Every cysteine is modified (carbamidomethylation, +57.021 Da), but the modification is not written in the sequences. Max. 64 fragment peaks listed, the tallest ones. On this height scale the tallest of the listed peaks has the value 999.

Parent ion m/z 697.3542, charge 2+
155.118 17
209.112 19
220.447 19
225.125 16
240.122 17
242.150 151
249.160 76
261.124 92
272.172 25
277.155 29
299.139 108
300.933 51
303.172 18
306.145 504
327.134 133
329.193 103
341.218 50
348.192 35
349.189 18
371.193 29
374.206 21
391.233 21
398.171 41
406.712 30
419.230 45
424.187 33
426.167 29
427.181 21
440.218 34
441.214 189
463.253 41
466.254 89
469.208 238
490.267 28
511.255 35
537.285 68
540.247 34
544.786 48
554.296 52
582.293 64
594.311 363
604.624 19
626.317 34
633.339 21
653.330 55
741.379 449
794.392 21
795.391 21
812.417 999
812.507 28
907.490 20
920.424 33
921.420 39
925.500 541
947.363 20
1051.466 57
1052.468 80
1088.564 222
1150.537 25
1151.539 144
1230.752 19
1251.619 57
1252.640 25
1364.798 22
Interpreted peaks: 249.16 (YI-CO internal), 272.17 (y2), 277.16 (YI internal), 299.14 (YY-CO internal), 306.15 (b3), 327.13 (YY internal), 329.19 (y3), 348.19 (YIA internal), 371.19 (y7 2+), 398.17 (AYY internal), 406.71 (y8 2+), 440.22 (YYI internal), 441.21 (a4), 463.25 (y9 2+), 466.25 (y4), 469.21 (b4), 511.26 (AYYI internal), 537.29 (y5), 544.79 (y10 2+), 554.30 (a5), 582.29 (b5), 594.31 (y6), 626.32 (y11 2+), 653.33 (b6), 741.38 (y7), 795.39 (y8-NH3), 812.42 (y8), 925.50 (y9), 1088.56 (y10), 1251.62 (y11)
Sequence: AAYYIAFGAHGPR 99%
Molecular formula: C66H92N18O16; Theoretical neutral mass: 1392.6939 Da; Error: -0.0 ppm; Bonds covered: 10 of 12; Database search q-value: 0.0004; Neutral mass: 1392.694 Da; Order not shown by the fragments: P12-R13
Looks chimeric with: IQVMCQLQESR (2+), giving 242.15 (b2), 341.22 (b3), 920.42 (y7), 1051.47 (y8), 1150.54 (y9)

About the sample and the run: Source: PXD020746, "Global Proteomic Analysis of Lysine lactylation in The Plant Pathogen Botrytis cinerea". Recorded for this sample: organism: Botrytis cinerea; strain: B05.10; material: mycelium; genotype: wild type; medium: YEPD; extract: anti-lactyllysine enriched tryptic peptides. Digested with trypsin. Acquisition details: instrument Q Exactive HF, fragmentation HCD.